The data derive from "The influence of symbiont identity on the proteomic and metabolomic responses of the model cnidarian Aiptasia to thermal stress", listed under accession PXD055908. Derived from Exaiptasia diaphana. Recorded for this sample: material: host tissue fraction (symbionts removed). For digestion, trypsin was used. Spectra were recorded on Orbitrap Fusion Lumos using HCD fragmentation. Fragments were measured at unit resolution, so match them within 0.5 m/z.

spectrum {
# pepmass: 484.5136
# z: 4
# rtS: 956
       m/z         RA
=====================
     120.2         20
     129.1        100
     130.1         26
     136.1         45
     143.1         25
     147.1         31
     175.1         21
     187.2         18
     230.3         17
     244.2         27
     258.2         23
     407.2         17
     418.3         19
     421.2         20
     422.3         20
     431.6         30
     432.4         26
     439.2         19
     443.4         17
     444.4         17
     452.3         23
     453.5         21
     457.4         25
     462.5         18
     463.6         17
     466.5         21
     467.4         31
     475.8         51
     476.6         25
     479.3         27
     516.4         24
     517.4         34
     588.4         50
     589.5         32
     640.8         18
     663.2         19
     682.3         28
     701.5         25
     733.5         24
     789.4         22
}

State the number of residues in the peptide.
A total of 18 residues.

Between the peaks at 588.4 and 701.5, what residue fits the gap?
Gap: 113.1 | Match: leucine or isoleucine (L/I) | Residue mass: 113.1

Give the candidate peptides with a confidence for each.
VKTQAQTM(+15.99)STAALAVDRK - confident

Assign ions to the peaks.
ion	m/z
y1-H2O	129.1
y1	147.1
y3	418.3
y8(2+)	422.3
b4	457.4
y10(2+)	516.4
y4	517.4
y5	588.4
y6	701.5

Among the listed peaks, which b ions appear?
b4.

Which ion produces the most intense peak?
Peak m/z 129.1 -> y1-H2O: the last residue (K), charge 1+ after loss of water.

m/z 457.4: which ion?
m/z 457.4 is identified as b4, representing the first 4 residues (VKTQ), charge 1+.

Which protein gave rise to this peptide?
Uncharacterized protein (A0A913X7D0), residues 85 to 102.